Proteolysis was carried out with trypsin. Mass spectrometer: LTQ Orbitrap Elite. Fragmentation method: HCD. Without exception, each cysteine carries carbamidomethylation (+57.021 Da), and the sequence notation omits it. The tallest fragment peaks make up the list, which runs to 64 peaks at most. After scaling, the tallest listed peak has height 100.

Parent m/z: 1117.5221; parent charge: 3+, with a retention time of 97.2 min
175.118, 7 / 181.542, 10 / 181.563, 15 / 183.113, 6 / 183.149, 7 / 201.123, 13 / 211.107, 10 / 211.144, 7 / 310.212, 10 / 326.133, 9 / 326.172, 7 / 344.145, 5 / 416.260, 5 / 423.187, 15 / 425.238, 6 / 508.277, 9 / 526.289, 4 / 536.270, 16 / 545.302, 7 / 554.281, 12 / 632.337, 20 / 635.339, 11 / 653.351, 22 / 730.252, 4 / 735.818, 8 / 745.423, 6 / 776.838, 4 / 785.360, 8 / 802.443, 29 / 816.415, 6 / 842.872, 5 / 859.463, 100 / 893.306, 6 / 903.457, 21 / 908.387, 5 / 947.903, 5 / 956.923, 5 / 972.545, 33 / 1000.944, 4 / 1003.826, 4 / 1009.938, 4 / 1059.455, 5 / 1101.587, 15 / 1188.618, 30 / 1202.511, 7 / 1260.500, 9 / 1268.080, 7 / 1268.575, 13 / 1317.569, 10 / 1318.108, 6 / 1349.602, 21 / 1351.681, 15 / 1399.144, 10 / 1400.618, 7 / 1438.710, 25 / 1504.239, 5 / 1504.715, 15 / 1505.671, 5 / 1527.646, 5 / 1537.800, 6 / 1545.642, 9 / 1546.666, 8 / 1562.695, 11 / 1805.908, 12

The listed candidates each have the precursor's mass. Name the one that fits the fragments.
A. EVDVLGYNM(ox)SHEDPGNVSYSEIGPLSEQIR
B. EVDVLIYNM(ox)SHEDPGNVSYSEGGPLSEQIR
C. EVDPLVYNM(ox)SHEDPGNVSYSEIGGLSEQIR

Answer C: EVDPLVYNM(ox)SHEDPGNVSYSEIGGLSEQIR. Match counts for b and y ions: 7 for A, 7 for B and 24 for C.

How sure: secure
Assigned peaks: y1 175.118 | int(PL-CO) 183.149 | a2 201.123 | b2-H2O 211.107 | int(PL) 211.144 | int(PLV) 310.212 | b3-H2O 326.133 | int(DPL) 326.172 | b3 344.145 | y3 416.260 | b4-H2O 423.187 | int(VDPL) 425.238 | a5 526.289 | b5-H2O 536.270 | y4 545.302 | b5 554.281 | y5 632.337 | b6-H2O 635.339 | b6 653.351 | y6 745.423 | y7 802.443 | b7 816.415 | y8 859.463 | y17^2 903.457 | b17-H2O^2 947.903 | b17^2 956.923 | y9 972.545 | y10 1101.587 | y11 1188.618 | y23^2 1268.080 | y23^2+i 1268.575 | y24^2 1349.602 | y12 1351.681 | y25^2 1399.144 | y13 1438.710 | b13-H2O 1527.646 | y14 1537.800 | b13 1545.642 | y17 1805.908